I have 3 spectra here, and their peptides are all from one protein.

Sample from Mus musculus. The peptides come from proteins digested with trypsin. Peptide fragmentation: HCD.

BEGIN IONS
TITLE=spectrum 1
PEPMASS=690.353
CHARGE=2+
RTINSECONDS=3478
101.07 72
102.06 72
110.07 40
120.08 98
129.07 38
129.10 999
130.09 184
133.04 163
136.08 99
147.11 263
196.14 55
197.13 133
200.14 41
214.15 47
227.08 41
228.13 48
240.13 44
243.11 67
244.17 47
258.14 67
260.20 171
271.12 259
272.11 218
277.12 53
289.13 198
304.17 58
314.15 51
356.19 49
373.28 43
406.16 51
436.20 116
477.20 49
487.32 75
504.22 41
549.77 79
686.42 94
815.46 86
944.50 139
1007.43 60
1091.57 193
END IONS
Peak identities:
mz,ion
101.07,Imm-Q
102.06,Imm-E
120.08,Imm-F
129.10,y1-H2O
130.09,y1-NH3
133.04,a1
147.11,y1
200.14,int NI-CO
228.13,int NI
243.11,int QN
260.20,y2
271.12,b2-H2O
272.11,b2-NH3
277.12,int FE
289.13,b2
314.15,int AQN
356.19,int QNI
373.28,y3
406.16,int FEE
436.20,b3
477.20,int FEEA
487.32,y4
504.22,b8++
686.42,y6
815.46,y7
944.50,y8
1007.43,b8
1091.57,y9
Proposed peptide: C(+57.02)KFEEAQNILK
Est. probability: 99%

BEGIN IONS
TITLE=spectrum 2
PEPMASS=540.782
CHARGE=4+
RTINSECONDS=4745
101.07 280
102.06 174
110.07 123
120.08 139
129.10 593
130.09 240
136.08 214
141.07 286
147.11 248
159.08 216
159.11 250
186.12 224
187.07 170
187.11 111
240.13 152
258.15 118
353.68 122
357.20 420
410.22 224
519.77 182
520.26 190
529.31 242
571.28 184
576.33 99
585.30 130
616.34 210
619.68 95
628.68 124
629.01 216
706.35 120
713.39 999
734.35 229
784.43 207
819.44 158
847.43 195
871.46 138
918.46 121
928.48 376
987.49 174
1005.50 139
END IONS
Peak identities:
mz,ion
101.07,Imm-Q
102.06,Imm-E
129.10,y1-H2O
130.09,y1-NH3
136.08,Imm-Y
147.11,y1
159.08,a2
159.11,int SV-CO
187.07,b2
187.11,int SV
258.15,a3
357.20,y6++
519.77,y10-H2O++
520.26,y10-NH3++
529.31,y4
571.28,b5
616.34,y5
706.35,a6
713.39,y6
734.35,b6
784.43,y7
819.44,a7
847.43,b7
871.46,y8
918.46,b8
928.48,y9
987.49,b9-H2O
1005.50,b9
Proposed peptide: ADVERYIASVQGSAPSPREK
Est. probability: 99%

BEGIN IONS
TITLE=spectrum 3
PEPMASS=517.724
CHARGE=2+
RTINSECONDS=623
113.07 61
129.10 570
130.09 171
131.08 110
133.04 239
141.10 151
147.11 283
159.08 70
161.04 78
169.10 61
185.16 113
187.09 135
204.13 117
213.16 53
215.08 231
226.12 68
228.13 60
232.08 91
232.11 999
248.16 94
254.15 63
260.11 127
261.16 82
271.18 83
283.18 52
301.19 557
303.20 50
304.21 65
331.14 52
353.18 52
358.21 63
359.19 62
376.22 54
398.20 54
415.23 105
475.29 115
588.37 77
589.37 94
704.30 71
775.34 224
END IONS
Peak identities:
mz,ion
129.10,y1-H2O
130.09,y1-NH3
133.04,a1
147.11,y1
204.13,y2
232.08,int AC(+57.02)
232.11,a2
260.11,b2
283.18,y3-H2O
301.19,y3
331.14,b3
398.20,y4-NH3
415.23,y4
704.30,y6
775.34,y7
Proposed peptide: C(+57.02)VAC(+57.02)ENPGK
Est. probability: 99%

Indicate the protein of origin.
E3 SUMO-protein ligase RanBP2 (Ranbp2, Q9ERU9).